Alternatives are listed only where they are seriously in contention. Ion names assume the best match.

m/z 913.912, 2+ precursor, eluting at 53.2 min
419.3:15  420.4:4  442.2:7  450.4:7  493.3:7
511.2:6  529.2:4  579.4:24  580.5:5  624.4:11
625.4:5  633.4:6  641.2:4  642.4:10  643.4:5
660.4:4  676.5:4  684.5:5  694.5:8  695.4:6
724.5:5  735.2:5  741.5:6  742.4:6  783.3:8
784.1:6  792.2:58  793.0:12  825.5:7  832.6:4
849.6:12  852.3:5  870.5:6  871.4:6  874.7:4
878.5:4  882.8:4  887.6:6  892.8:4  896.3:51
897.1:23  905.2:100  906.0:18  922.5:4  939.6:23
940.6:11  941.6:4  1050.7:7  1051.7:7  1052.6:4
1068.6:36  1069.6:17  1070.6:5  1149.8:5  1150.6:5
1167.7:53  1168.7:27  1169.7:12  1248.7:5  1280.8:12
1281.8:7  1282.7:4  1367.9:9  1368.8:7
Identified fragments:
- 450.4: y3 +FRK
- 579.4: y4 +E
- 694.5: y5 +D
- 825.5: y6 +M
- 939.6: y7 +N
- 1068.6: y8 +E
- 1167.7: y9 +V
- 1280.8: y10 +I
- 1367.9: y11 +S
- 684.5: y11^2
- 792.2: y13^2 +NT
- 849.6: y14^2 +D
- 660.4: b6
- 1248.7: b11
- 676.5: y5-18
- 922.5: y7-17
- 1050.7: y8-18
- 1149.8: y9-18
- 1150.6: y9-17
- 442.2: b4-18
- 529.2: b5-18
- 642.4: b6-18
- 741.5: b7-18
- 870.5: b8-18
- 871.4: b8-17
- 905.2: precursor-18^2
- 580.5: y4 M+1
- 940.6: y7 M+1
- 1069.6: y8 M+1
- 1168.7: y9 M+1
- 1281.8: y10 M+1
- 1368.8: y11 M+1
Putative peptide: EDNTSIVENMDEFRK - 0.99
PTMs: none
Formula: C75H119N21O30S
Backbone bonds with an ion: 11 of 14
Residues whose order the peaks leave open: N3-T4, F13-K15

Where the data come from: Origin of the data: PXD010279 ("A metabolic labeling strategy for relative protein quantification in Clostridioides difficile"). Organism: Clostridioides difficile 630. Conditions of this sample: strain: 630Δerm; material: cells; extract: cytosolic protein fraction; medium: brain heart infusion (BHI) complex medium; time: late exponential phase; internal standard: 15N-labelled cells grown on 15N-CDCM. Digested with trypsin. Fragmentation was carried out by CID, with LTQ Orbitrap Velos as the instrument. Low-resolution MS/MS; allow 0.5 m/z on fragment masses.